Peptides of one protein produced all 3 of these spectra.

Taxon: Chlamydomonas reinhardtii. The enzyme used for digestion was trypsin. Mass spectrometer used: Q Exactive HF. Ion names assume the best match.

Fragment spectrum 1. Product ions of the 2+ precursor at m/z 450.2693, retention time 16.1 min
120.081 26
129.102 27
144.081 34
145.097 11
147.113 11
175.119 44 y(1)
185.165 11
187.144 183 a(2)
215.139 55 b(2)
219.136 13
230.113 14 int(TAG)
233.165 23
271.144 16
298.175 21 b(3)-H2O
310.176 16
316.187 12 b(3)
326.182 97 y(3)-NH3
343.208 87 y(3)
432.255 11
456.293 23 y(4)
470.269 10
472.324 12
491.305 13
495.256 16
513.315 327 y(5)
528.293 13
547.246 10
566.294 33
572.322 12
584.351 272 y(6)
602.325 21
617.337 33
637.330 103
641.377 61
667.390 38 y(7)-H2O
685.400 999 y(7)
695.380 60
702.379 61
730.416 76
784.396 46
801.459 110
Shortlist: {"TLTAGLPAR": 0.99}

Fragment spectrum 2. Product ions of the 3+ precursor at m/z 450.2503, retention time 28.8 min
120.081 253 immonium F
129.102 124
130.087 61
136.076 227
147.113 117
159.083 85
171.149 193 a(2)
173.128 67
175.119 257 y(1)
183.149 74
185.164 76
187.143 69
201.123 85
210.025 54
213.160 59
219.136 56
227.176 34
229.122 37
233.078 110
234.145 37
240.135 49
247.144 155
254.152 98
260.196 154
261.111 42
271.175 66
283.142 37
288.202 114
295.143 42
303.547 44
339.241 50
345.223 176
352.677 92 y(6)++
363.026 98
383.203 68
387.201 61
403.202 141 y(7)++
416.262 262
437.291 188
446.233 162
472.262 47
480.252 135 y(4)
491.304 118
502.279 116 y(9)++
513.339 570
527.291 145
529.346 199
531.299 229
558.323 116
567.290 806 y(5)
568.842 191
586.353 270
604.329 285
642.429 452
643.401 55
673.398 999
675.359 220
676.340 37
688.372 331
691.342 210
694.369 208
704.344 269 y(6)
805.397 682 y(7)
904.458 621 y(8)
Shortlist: {"VVFVVTHSGFTR": 0.98}

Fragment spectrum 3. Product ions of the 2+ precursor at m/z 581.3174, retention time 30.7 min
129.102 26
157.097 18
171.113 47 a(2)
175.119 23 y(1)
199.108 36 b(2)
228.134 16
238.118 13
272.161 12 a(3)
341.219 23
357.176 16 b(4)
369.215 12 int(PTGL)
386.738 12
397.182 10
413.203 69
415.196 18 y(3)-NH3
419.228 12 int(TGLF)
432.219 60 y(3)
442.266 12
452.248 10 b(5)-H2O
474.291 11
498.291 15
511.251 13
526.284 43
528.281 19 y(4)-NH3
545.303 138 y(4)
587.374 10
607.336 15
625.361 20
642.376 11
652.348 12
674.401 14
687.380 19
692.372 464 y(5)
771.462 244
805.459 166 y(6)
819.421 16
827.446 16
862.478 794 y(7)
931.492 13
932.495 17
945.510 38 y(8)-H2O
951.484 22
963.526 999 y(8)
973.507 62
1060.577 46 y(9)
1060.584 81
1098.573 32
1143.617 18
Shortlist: {"TPTGLFIQER": 0.99}

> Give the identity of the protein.
Phosphoglycerate mutase (CHLRE_06g293150v5, A0A2K3DQE1).

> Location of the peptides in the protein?
TPTGLFIQER (55-64), TLTAGLPAR (168-176), VVFVVTHSGFTR (304-315).

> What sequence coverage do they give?
9%, that is 31 of 350 residues.